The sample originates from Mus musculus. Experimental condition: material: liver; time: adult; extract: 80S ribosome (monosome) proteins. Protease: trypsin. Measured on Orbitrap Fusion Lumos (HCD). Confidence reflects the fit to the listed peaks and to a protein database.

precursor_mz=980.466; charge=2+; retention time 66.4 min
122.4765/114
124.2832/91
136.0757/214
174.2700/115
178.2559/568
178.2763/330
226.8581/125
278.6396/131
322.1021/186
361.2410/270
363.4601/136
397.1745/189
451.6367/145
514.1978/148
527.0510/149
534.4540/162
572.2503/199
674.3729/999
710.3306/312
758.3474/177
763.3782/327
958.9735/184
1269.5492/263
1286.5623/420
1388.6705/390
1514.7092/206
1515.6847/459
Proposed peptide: [Carbamyl]-DYLHGDNSDIIPTDTIK - very low
Assigned peaks: y6 = 674.3729, b11 = 1286.5623, y13 = 1388.6705, y14(2+) = 763.3782, y3 = 361.2410, b11-NH3 = 1269.5492, Imm-Y = 136.0757, b4 = 572.2503, b2 = 322.1021